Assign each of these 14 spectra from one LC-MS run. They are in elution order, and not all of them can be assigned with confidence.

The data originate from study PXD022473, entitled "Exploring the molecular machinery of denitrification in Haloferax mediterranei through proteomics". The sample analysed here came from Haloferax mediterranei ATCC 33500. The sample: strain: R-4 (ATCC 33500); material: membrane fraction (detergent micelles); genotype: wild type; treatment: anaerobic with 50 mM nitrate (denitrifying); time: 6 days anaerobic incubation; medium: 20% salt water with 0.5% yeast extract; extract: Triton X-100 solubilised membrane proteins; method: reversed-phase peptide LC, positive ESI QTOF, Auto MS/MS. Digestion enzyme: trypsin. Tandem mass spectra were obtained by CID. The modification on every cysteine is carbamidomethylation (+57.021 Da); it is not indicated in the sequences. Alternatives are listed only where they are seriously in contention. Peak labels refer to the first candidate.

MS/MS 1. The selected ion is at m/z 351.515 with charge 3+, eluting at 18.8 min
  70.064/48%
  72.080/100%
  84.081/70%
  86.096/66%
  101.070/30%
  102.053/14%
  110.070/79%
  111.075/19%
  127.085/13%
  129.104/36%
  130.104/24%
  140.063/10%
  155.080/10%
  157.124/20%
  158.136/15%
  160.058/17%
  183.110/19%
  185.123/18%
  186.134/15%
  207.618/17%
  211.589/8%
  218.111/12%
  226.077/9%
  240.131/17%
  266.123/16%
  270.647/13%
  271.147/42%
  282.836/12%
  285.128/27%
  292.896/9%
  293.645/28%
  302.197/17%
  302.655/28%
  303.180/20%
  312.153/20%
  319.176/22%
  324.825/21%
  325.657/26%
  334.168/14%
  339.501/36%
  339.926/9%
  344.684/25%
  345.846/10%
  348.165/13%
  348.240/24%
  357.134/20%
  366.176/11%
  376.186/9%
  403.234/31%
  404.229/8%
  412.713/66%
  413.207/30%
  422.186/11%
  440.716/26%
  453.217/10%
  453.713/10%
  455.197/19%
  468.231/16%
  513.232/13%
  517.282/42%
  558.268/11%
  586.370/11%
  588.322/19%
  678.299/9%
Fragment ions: nothing assigned
Call: unidentified
Measured neutral mass: 1051.523 Da

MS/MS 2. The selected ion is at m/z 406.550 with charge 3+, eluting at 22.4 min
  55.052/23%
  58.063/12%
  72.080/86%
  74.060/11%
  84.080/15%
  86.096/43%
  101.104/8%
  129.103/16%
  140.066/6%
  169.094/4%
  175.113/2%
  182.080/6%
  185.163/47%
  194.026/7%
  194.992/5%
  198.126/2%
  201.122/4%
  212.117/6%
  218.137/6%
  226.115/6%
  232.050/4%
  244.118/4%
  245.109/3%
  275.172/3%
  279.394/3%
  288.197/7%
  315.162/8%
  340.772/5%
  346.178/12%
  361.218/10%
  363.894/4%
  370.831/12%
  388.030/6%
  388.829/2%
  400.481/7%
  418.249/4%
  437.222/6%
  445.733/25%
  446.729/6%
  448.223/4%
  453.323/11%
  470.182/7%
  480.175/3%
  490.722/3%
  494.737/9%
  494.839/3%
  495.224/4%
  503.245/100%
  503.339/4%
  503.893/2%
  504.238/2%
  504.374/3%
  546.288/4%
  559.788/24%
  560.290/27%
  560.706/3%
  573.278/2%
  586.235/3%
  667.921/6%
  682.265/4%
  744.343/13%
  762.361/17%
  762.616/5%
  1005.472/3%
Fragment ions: 72.08 immonium V, 74.06 immonium T, 84.08 immonium K-NH3, 86.10 immonium L/I, 185.16 a2, 437.22 y7-NH3²⁺, 445.73 y7²⁺, 494.74 y8-NH3²⁺, 503.25 y8²⁺, 546.29 y4, 559.79 y9²⁺, 560.29 y9²⁺ 13C, 744.34 y6-H2O, 762.36 y6
Call: VIDKTDEELR (prob. 0.80); something else (prob. 0.20)
Measured neutral mass: 1216.628 Da

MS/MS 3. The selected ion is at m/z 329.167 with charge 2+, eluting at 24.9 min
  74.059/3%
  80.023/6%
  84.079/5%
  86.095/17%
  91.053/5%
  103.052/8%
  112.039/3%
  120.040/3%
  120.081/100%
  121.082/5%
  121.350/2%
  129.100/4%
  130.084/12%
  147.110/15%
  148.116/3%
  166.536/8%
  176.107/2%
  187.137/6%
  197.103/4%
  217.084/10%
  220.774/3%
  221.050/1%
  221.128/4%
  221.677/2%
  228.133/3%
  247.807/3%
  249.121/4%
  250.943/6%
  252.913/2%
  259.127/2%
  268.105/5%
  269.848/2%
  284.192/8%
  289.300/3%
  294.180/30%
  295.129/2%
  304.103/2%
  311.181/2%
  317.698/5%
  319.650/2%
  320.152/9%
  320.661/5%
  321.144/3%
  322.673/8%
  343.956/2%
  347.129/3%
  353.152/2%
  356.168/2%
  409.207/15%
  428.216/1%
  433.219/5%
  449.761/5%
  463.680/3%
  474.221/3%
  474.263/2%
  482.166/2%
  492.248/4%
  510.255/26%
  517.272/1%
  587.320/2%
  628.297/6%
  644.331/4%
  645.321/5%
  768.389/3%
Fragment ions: nothing assigned
Call: no reliable match
Measured neutral mass: 656.319 Da

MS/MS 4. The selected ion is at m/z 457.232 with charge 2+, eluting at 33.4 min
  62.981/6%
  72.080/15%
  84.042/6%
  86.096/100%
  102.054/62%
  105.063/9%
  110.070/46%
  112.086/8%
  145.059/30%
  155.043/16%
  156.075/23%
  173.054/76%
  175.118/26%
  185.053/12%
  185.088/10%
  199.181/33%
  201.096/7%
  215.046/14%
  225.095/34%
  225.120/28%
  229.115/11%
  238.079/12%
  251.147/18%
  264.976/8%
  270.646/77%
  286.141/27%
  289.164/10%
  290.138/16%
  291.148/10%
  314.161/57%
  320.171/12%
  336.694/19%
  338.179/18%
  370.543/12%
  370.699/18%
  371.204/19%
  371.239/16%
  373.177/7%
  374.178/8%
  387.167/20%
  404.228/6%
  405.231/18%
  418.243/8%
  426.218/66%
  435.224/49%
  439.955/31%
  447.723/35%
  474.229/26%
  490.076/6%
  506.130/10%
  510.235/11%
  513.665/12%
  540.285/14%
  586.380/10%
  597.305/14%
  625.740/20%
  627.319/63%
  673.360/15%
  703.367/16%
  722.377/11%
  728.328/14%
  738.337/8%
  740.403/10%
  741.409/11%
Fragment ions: nothing assigned
Call: no peptide assigned
Measured neutral mass: 912.449 Da

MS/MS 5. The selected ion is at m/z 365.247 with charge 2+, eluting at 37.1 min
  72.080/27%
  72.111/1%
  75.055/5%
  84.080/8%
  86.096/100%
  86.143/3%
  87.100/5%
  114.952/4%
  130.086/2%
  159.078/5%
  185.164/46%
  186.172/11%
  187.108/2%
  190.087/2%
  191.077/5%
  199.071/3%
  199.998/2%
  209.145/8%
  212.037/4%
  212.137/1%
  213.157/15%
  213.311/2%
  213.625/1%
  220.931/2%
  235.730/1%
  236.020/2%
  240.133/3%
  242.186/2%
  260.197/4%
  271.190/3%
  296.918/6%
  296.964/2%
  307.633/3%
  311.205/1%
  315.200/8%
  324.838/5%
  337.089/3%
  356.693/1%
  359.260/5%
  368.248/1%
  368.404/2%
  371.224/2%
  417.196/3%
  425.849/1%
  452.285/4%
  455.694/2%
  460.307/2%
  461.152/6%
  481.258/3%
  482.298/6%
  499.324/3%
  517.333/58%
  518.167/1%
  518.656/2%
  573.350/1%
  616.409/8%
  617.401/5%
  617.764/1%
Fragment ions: 72.08 immonium V, 84.08 immonium K-NH3, 86.10 immonium L/I, 87.10 immonium L/I 13C, 130.09 y1-NH3, 185.16 a2, 213.16 b2, 242.19 a3, 260.20 y2, 359.26 y3, 371.22 b4, 452.29 b5-H2O, 460.31 y4, 499.32 y5-H2O, 517.33 y5
Call: LVGTVLK (prob. 0.60); something else (prob. 0.40)
Measured neutral mass: 728.479 Da

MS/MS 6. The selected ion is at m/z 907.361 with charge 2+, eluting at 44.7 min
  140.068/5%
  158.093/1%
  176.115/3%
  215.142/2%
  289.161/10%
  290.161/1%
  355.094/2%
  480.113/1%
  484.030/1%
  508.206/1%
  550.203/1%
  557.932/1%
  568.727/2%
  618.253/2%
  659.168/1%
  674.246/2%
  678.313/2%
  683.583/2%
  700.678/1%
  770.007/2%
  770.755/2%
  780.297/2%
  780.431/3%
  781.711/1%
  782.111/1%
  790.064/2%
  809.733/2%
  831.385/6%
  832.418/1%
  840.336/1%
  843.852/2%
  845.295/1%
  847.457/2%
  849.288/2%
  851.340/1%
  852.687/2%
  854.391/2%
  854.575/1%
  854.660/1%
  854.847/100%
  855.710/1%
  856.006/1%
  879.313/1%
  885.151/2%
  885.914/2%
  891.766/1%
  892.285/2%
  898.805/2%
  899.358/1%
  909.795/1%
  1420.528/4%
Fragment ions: nothing assigned
Call: no peptide assigned
Measured neutral mass: 1812.707 Da

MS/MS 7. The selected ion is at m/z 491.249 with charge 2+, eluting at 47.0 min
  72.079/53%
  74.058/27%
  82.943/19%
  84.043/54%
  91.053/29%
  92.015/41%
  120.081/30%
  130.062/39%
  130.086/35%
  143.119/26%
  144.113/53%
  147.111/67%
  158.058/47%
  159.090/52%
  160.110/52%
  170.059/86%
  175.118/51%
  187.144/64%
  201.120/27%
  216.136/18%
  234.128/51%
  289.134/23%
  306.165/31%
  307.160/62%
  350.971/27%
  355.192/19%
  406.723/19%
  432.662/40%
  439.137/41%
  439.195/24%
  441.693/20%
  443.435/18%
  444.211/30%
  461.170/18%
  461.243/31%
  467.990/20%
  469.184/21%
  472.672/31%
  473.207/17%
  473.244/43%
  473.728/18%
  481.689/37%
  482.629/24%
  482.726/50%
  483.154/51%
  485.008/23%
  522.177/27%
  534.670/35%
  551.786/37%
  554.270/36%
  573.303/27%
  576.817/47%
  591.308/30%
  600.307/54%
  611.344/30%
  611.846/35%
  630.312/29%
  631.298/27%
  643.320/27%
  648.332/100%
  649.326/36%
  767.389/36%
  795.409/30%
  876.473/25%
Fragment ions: 72.08 immonium V, 120.08 immonium F, 159.09 immonium W, 175.12 y1, 306.17 a2, 473.24 y4-NH3, 482.73 prec-NH3²⁺, 573.30 y5-H2O, 591.31 y5, 630.31 y6-H2O, 631.30 y6-NH3, 648.33 y6, 795.41 y7
Call: WFGTTVDR (prob. 0.65); something else (prob. 0.35)
Measured neutral mass: 980.483 Da

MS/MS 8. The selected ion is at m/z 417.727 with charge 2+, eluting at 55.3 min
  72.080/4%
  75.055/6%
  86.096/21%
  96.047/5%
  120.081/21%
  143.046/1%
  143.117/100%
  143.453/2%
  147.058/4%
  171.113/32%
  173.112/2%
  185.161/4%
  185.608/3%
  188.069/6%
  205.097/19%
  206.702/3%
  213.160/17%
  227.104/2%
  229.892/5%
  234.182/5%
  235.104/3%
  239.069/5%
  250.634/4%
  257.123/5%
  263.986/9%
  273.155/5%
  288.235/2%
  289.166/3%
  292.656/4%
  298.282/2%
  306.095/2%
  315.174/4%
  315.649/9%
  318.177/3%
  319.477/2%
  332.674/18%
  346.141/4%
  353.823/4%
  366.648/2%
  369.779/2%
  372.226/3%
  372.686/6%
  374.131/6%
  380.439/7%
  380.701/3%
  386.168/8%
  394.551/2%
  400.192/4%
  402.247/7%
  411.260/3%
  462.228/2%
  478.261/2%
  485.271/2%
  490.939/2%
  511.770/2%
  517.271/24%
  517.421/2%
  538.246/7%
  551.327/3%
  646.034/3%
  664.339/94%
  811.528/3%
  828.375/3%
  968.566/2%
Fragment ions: nothing assigned
Call: no peptide assigned
Measured neutral mass: 833.439 Da

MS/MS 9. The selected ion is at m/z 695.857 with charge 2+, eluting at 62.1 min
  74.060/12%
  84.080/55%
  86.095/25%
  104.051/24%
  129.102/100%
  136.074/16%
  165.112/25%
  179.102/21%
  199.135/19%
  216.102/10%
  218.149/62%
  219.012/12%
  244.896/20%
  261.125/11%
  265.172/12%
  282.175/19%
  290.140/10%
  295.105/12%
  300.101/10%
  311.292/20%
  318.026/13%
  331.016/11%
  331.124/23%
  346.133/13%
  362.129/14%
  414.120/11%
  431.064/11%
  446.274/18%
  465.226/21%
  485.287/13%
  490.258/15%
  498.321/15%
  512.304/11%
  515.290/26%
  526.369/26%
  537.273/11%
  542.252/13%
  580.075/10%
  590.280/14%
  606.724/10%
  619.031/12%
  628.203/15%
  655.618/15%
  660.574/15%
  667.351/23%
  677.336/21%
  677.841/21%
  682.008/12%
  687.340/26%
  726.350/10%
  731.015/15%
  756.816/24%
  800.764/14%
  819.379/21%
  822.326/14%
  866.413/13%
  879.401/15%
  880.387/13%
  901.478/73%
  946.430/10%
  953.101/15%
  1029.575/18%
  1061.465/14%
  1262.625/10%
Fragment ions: nothing assigned
Call: no peptide assigned
Measured neutral mass: 1389.699 Da

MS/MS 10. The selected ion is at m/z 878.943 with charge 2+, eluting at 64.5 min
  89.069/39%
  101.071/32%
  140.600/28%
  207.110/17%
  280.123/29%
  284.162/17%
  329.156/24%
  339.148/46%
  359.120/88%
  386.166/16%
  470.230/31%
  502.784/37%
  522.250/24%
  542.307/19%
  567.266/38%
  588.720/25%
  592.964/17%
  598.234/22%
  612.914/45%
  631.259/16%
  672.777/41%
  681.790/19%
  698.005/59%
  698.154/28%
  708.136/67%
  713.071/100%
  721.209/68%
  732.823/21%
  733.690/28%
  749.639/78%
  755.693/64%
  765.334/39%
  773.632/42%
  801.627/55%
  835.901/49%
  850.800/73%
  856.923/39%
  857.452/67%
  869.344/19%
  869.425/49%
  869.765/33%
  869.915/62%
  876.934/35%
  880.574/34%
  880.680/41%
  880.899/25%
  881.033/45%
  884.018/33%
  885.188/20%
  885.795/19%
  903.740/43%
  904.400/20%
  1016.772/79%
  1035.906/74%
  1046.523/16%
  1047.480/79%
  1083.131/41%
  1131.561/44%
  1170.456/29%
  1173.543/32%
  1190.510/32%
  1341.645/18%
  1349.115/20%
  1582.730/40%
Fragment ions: nothing assigned
Call: unassigned
Measured neutral mass: 1755.871 Da

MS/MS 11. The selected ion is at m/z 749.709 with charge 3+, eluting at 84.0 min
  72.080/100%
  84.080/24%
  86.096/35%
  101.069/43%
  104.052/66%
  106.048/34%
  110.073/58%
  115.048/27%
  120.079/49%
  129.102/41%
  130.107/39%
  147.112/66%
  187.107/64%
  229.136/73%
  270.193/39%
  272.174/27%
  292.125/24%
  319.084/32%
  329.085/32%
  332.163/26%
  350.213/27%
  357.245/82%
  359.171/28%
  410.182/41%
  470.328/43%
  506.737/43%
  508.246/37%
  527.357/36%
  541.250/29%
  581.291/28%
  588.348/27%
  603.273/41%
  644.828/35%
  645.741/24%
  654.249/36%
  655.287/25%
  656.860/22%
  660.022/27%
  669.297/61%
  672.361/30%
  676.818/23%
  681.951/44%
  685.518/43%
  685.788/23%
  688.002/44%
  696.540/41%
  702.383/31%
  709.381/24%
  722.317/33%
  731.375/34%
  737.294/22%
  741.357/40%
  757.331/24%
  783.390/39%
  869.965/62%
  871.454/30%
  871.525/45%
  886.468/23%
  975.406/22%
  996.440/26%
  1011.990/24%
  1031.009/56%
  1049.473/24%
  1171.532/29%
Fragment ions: 72.08 immonium V, 84.08 immonium K-NH3, 86.10 immonium L/I, 101.07 immonium Q, 104.05 immonium M, 129.10 y1-H2O, 147.11 y1, 357.25 y3, 359.17 b3, 470.33 y4
Call: MVQNGDVTSMDQALETGLPLK (prob. 0.60); something else (prob. 0.40)
Measured neutral mass: 2246.105 Da

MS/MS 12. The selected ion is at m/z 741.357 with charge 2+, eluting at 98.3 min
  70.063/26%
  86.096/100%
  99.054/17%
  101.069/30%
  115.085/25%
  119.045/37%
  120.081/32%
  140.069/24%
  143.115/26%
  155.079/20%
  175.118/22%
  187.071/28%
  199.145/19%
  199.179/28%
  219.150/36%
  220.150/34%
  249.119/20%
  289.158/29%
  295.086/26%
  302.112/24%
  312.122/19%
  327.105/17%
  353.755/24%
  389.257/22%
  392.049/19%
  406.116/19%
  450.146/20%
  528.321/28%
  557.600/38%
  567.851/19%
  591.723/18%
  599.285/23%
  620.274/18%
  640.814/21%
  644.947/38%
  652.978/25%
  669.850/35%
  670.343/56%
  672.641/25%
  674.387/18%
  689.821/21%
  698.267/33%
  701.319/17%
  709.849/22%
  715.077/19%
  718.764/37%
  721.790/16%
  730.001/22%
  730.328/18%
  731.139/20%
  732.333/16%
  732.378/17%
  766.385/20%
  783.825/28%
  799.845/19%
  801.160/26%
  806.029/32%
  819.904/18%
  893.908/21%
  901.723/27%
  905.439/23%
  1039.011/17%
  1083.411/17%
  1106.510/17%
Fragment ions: nothing assigned
Call: none found
Measured neutral mass: 1480.699 Da

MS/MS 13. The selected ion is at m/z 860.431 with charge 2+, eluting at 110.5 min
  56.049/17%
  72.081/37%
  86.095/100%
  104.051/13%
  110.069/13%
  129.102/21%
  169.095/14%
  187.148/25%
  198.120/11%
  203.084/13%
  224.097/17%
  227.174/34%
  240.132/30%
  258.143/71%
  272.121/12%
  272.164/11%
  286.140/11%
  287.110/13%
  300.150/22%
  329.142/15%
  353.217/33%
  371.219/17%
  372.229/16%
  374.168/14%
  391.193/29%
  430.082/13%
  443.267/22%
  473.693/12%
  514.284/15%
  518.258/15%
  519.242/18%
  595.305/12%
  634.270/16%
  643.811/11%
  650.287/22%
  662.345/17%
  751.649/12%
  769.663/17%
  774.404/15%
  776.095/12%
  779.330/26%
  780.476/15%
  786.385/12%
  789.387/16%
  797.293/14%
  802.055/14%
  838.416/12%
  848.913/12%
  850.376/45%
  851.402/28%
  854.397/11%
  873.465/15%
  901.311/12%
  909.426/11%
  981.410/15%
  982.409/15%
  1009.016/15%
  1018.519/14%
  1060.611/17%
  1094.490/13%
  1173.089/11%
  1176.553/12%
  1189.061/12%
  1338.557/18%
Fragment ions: nothing assigned
Call: no reliable match
Measured neutral mass: 1718.847 Da

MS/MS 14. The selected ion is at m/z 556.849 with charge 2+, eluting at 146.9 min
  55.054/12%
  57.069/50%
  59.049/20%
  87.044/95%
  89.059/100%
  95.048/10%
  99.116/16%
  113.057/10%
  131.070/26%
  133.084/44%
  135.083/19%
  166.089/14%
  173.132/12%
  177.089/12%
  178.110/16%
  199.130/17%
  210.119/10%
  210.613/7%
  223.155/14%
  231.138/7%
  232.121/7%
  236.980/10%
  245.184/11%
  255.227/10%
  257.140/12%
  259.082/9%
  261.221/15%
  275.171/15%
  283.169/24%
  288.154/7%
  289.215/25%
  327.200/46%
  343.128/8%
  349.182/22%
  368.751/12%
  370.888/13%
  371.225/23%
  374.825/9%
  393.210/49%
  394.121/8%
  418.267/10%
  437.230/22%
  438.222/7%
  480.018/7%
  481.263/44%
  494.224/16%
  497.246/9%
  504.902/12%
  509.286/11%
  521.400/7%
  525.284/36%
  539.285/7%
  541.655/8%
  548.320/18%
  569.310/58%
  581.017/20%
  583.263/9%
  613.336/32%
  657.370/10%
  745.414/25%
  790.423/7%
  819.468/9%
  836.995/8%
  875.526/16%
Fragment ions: nothing assigned
Call: none found
Measured neutral mass: 1111.683 Da